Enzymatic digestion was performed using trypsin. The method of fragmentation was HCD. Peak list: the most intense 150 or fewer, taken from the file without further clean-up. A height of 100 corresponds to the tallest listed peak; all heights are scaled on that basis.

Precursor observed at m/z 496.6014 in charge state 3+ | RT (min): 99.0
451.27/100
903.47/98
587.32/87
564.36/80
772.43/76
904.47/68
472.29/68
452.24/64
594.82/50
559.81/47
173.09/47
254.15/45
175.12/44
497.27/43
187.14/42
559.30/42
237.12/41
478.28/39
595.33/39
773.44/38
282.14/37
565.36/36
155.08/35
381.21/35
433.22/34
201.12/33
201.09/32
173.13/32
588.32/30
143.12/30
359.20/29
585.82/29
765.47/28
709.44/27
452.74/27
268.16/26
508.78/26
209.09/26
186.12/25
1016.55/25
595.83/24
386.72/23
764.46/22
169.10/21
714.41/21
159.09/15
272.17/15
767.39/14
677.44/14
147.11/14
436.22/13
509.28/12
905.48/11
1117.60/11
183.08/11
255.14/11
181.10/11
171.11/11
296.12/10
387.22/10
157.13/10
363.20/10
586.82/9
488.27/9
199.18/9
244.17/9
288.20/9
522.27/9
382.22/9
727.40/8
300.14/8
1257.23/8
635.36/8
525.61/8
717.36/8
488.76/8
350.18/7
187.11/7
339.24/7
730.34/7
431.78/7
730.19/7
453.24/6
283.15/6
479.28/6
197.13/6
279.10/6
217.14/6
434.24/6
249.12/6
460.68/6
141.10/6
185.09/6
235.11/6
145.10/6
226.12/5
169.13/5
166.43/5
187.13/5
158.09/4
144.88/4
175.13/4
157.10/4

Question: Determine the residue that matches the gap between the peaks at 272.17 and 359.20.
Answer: It works out to 87.03, which fits serine (S) (residue mass 87.03).

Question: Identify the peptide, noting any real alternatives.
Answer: EAVATIMK[Carbamidomethyl]DLSPR - 90%

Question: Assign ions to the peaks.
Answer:
y1	175.12
y2	272.17
y3	359.20
y4	472.29
y5	587.32
y6	772.43
y6^2	386.72
y7	903.47
y7^2	452.24
y8	1016.55
y8^2	508.78
y9	1117.60
y9^2	559.30
y10^2	594.82
b2	201.09
y1-NH3	158.09
y2-NH3	255.14
y10-H2O^2	585.82
y11-H2O^2	635.36
b2-H2O	183.08
b3-H2O	282.14
a2	173.09
int. AV-CO	143.12
int. SP-CO	157.10
int. AV	171.11
int. LS-CO	173.13
int. SP	185.09
int. LS	201.12
b3-H2O isotope	283.15
y6^2 isotope	387.22
y7^2 isotope	452.74
y7^2 2nd isotope	453.24
y8^2 isotope	509.28
y9^2 isotope	559.81
y5 isotope	588.32
y10^2 isotope	595.33
y10^2 2nd isotope	595.83
y6 isotope	773.44
y7 isotope	904.47
y7 2nd isotope	905.48

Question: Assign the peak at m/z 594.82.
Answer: The annotation at m/z 594.82 is y10^2, which stands for the last 10 residues (ATIMKDLSPR), charge 2+.

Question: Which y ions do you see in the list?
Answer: y1, y2, y3, y4, y5, y6, y7, y8, y9 and y10.